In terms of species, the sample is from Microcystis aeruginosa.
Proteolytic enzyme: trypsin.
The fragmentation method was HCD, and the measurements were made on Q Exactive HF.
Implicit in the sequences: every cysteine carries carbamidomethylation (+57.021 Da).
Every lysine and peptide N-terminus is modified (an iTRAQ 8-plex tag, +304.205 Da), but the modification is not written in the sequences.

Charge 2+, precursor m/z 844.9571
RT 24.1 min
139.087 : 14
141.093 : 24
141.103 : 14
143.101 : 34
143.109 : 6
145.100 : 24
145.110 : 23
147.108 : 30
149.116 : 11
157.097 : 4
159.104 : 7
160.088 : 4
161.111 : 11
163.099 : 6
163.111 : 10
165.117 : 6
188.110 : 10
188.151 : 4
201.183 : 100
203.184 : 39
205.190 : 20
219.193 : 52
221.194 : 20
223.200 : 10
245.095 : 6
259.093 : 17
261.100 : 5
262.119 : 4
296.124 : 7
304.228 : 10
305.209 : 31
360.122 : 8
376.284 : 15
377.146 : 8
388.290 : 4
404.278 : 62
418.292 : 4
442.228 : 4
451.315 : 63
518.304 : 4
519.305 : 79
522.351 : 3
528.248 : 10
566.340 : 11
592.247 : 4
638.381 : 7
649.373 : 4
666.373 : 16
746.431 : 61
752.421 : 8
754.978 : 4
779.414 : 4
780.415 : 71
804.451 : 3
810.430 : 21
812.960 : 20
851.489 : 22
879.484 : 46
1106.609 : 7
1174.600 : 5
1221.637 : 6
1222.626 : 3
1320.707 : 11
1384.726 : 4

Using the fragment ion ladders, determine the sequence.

The neutral mass calculated from the precursor m/z 844.9571 and charge 2+ is 1687.900 Da.

Reading the y ions from the C-terminus, with water plus a proton (19.018) as the start:
y1 451.315: +432.297 = K(+304.21)
y2 566.340: +115.025 = D
y4 810.430: +244.090 = a gap that could be M(+15.99) + P
Gap from the last y ion to MH+: 878.48 = residues not identified by this step

Series: b; read from: N-terminus; start: a proton (1.007):
b1 404.278: +403.271 = V with the terminal +304.21
b2 519.305: +115.027 = D
b3 666.373: +147.068 = F
b4 780.415: +114.042 = N
b5 879.484: +99.069 = V

Combined: VDFNV{244.090}DK. These steps give only the mass of each gap.

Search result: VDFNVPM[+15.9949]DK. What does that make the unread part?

The gap of 244.090 is PM[+15.9949], calculated 244.088.
The peptide's calculated mass is 1687.906 Da.

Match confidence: very strong
Peak identities: 305.209 whole tag; 360.122 int PM[+15.9949]D; 376.284 a(1)+; 377.146 int DFN; 404.278 b(1)+; 451.315 y(1)+; 519.305 b(2)+; 566.340 y(2)+; 638.381 a(3)+; 666.373 b(3)+; 746.431 y(4)-CH4SO+; 752.421 a(4)+; 780.415 b(4)+; 810.430 y(4)+; 812.960 parent-CH4SO++; 851.489 a(5)+; 879.484 b(5)+; 1106.609 y(7)-CH4SO+; 1174.600 b(8)-CH4SO+; 1221.637 y(8)-CH4SO+